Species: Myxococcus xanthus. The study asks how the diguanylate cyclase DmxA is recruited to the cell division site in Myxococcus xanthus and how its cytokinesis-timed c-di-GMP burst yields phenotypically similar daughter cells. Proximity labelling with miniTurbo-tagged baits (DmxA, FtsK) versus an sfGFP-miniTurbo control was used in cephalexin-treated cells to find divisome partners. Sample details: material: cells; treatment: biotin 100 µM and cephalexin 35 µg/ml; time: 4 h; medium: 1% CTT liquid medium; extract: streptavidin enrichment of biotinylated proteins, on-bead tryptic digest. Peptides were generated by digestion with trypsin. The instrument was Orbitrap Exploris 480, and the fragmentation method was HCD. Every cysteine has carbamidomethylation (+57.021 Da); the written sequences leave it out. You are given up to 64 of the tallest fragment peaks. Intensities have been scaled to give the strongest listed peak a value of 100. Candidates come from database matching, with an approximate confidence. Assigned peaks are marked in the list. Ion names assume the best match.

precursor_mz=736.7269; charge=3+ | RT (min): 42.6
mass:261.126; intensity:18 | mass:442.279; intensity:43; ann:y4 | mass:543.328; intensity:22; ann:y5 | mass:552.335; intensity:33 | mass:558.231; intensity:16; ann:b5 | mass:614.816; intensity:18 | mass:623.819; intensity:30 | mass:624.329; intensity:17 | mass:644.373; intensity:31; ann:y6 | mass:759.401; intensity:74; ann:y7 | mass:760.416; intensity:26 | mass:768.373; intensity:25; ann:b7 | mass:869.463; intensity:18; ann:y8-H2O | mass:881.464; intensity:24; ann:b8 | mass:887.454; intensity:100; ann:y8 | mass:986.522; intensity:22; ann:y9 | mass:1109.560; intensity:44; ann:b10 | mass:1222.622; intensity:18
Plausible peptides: {"WAGNEPLLLDLVQDTTPLGR": "99%"}
Elemental formula: C99H158N26O31 | Share of listed intensity explained: 72% | Cleavages seen: 10 of 19 | Source protein: Conserved domain protein (MXAN_6050, Q1CZI8) | Protein's organism: Myxococcus xanthus